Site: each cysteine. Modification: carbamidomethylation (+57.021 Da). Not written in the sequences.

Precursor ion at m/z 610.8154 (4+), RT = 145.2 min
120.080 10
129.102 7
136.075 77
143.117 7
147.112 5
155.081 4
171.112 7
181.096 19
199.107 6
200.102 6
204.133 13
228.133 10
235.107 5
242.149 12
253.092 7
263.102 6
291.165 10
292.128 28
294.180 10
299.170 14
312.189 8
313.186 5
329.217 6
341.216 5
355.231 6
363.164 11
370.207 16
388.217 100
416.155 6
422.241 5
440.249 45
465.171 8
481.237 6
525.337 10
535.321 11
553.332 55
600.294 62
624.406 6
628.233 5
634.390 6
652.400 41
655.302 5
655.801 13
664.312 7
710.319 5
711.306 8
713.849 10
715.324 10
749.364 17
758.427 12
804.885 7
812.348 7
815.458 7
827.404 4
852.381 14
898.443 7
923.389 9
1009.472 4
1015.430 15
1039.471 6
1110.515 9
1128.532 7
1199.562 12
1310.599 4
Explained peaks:
y1 +K: 147.11
y2 +G: 204.13
y3 +S: 291.17
y4 +P: 388.22
y6 +PD: 600.29
y7 +D: 715.32
y8 +H: 852.38
y10 +LY: 1128.53
y11 +A: 1199.56
y12 2+ +Q: 664.31
y13 2+ +V: 713.85
y14 2+ +A: 749.36
b2 +PT: 199.11
b3 +L: 312.19
b4 +Q: 440.25
b5 +L: 553.33
b6 +V: 652.40
b7 +Y: 815.46
y1-H2O: 129.10
y4-H2O: 370.21
y10-H2O: 1110.52
y12-NH3: 1310.60
y12-H2O 2+: 655.30
y12-NH3 2+: 655.80
y15-NH3 2+: 804.89
b2-H2O: 181.10
b3-H2O: 294.18
b4-H2O: 422.24
b5-H2O: 535.32
b6-H2O: 634.39
a2: 171.11
a5: 525.34
a6: 624.41
internal QA: 200.10
internal VQ: 228.13
internal LQ: 242.15
internal HD: 253.09
internal YQ: 292.13
internal QAV: 299.17
internal QAL: 313.19
internal QLV: 341.22
internal LQL: 355.23
internal YQA: 363.16
internal YHD: 416.16
internal HDPD: 465.17
Imm-Y: 136.08
Leading candidate: PTLQLVYQAVQALYHDPDPSGK
Confidence in the match: secure
Intensity explained: 86%
Bond coverage: 18 of 21
Protein: Transportin-3 (TNPO3, Q9Y5L0)
Location: 6-27
Taxon: Homo sapiens
Precursor neutral mass: 2439.232 Da

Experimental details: Biological source: Homo sapiens. Conditions of this sample: run type: fraction series; strain: HEK293; material: cells; dose: 1 mg peptide; fraction: 03. Proteins were cut into peptides with trypsin. Tandem mass spectra were obtained by HCD.